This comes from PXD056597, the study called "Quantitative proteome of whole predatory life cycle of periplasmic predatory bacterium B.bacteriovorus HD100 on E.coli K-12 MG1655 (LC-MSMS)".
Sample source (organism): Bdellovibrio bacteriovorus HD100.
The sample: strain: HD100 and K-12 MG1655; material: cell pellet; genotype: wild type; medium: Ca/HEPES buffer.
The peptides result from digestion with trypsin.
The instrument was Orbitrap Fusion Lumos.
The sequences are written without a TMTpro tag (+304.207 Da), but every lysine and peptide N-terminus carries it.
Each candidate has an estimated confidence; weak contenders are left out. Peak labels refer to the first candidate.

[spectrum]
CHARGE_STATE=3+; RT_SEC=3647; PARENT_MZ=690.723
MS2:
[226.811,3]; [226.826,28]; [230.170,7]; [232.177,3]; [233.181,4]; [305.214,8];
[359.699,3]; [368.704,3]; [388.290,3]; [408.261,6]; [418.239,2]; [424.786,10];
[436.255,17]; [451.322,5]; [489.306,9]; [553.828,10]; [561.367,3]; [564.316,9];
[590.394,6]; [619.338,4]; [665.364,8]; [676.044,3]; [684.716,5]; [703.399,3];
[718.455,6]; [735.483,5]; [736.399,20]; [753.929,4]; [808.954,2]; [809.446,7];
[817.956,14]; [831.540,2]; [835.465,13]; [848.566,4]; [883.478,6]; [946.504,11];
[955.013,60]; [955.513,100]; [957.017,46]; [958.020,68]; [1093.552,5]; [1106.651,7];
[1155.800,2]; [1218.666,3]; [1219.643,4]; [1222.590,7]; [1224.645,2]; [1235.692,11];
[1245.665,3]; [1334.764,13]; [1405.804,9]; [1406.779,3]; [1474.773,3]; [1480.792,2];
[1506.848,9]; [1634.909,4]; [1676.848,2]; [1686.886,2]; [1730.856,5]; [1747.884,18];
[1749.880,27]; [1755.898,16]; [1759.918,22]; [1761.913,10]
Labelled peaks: 735.483 y3 +QKR, 848.566 y4 +I, 424.786 y4++, 489.306 y5++ +E, 1106.651 y6 +E, 553.828 y6++, 1235.692 y7 +E, 1334.764 y8 +V, 1405.804 y9 +A, 703.399 y9++, 1506.848 y10 +T, 753.929 y10++, 1634.909 y11 +Q, 817.956 y11++, 436.255 b1 +M, 564.316 b2 +Q, 665.364 b3 +T, 736.399 b4 +A, 835.465 b5 +V, 1093.552 b7 +EE, 1222.590 b8 +E, 590.394 y2-NH3, 718.455 y3-NH3, 831.540 y4-NH3, 1218.666 y7-NH3, 808.954 y11-H2O++, 809.446 y11-NH3++, 946.504 b6-H2O, 408.261 a1, 684.716 precursor-H2O+++, 305.214 cleaved tag
Match: MQTAVEEEIQKR (very strong, 99%)
Modified residues: only the fixed ones; Calculated mass: 2069.1436 Da; Intensity explained: 34%; Bonds covered: 9 of 11; Source protein: Phospholipid/glycerol acyltransferase domain-containing protein (Bd2719, Q6MJQ1); Residues: 240-251; Protein's organism: Bdellovibrio bacteriovorus; Precursor neutral mass: 2069.147 Da; Order not fixed by the main ion series: Q10-R12